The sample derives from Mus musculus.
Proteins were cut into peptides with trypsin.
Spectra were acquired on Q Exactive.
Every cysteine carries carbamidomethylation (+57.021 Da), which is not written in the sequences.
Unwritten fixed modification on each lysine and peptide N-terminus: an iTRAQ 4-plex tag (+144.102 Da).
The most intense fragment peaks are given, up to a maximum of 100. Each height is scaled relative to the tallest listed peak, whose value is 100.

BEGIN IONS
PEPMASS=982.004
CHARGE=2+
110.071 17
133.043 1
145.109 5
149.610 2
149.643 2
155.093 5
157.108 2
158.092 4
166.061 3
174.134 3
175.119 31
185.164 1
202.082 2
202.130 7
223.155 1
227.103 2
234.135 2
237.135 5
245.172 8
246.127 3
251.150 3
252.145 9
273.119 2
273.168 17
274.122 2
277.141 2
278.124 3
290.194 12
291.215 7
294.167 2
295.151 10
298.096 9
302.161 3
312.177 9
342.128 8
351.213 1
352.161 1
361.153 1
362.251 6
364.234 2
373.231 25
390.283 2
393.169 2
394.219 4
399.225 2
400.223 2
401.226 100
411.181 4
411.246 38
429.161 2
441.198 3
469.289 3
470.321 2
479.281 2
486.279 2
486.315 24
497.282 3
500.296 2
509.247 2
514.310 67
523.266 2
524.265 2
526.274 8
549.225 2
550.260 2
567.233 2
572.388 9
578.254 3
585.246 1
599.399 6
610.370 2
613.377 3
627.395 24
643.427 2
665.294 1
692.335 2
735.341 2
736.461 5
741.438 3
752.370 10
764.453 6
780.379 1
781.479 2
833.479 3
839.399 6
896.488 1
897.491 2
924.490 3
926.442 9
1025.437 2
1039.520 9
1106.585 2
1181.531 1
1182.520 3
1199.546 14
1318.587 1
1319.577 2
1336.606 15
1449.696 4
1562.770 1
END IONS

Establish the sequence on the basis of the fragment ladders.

With a charge of 2+, the precursor at m/z 982.004 amounts to 1961.993 Da as a neutral molecule.

Here is the y series, read from the C-terminus and starting from water plus a proton (19.018):
y1 175.119: +156.101 = R
y2 312.177: +137.058 = H
y3 411.246: +99.069 = V
y4 526.274: +115.028 = D
y6 752.370: +226.096 = a gap (could be E + P, in either order)
y7 839.399: +87.029 = S
y8 926.442: +87.043 = S
y9 1039.520: +113.078 = L/I
y10 1199.546: +160.026 = C(+57.02)
y11 1336.606: +137.060 = H
y12 1449.696: +113.090 = L/I
y13 1562.770: +113.074 = L/I
Beyond the last y ion, up to the whole peptide (MH+): 400.23 = perhaps Q + Q, after taking off the terminal +144.10

b series, N-terminal residue first, counted from a proton (1.007):
b1 202.130: +201.123 = G with the terminal +144.10
b2 273.168: +71.038 = A
b3 401.226: +128.058 = Q
b4 514.310: +113.084 = L/I
b5 627.395: +113.085 = L/I
b6 764.453: +137.058 = H
b7 924.490: +160.037 = C(+57.02)

These steps get as far as GAQLLHCLSS{226.096}DVHR, leaving the gaps open. L stands for leucine or isoleucine, which have the same mass.

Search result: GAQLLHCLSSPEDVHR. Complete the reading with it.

PE weighs 226.095, for the gap of 226.096.
Calculated mass 1961.986 Da; observed 1961.993 Da.

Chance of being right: 0.99
Matched peaks: Imm-H 110.071, Imm-C(cam) 133.043, intact tag 145.109, y1-H2O 157.108, y1-NH3 158.092, a1 174.134, y1 175.119, b1 202.130, internal LH-CO 223.155, internal PE 227.103, internal VH 237.135, a2 245.172, internal CL-CO 246.127, internal LH 251.150, b2 273.168, internal CL 274.122, y2-H2O 294.167, y2-NH3 295.151, internal HC 298.096, y2 312.177, internal PED 342.128, internal DVH 352.161, internal CLS 361.153, internal LLH 364.234, a3 373.231, y3-NH3 394.219, b3 401.226, internal LHC 411.181, y3 411.246, internal SPED 429.161, internal PEDV 441.198, a4 486.315, b4-NH3 497.282, y4-NH3 509.247, b4 514.310, internal LLHC 524.265, y4 526.274, internal PEDVH 578.254, a5 599.399, b5-NH3 610.370, b5 627.395, y6-NH3 735.341, a6 736.461, y6 752.370, b6 764.453, y7 839.399, a7 896.488, b7 924.490, y8 926.442, y9 1039.520, b9-H2O 1106.585, y10-H2O 1181.531, y10-NH3 1182.520, y10 1199.546, y11-H2O 1318.587, y11-NH3 1319.577, y11 1336.606, y12 1449.696, y13 1562.770